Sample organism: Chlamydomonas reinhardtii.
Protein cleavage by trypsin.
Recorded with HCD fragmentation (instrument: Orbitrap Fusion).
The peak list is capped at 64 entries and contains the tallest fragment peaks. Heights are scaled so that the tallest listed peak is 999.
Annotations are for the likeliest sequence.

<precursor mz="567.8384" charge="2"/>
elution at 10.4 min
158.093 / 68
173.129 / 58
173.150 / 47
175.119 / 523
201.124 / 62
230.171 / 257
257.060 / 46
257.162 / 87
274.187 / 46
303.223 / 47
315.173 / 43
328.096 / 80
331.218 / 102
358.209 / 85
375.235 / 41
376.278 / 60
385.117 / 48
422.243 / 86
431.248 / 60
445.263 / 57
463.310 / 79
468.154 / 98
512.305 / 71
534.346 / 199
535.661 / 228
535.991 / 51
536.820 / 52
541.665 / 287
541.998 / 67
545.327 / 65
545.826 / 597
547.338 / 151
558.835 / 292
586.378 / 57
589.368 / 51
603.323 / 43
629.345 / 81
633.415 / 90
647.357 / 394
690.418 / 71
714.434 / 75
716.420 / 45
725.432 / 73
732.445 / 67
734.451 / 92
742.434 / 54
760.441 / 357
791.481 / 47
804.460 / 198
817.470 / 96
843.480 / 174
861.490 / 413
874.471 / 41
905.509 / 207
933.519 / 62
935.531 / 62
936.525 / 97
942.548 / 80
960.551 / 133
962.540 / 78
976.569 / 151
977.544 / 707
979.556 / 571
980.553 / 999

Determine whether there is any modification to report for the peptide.
Yes, a TMT 6/10/11-plex tag on the N-terminus.

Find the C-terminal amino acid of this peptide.
Arginine, R.

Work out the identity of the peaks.
y1 at 175.119, y2 at 274.187, y3 at 375.235, y5 at 589.368, y6 at 690.418, y7 at 804.460, b1 at 331.218, b2 at 445.263, b4 at 647.357, b5 at 760.441, b6 at 861.490, b7 at 960.551, y1-NH3 at 158.093, y2-NH3 at 257.162, y3-NH3 at 358.209, b4-H2O at 629.345, b5-H2O at 742.434, b6-H2O at 843.480, b7-H2O at 942.548, a1 at 303.223, a5 at 732.445, prec-H2O++ at 558.835, whole tag at 230.171

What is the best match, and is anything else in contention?
[TMT6plex]-TNTTITVR
How sure: 99%

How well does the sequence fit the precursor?
Theory gives m/z 567.8376; the error is then +1.3 ppm.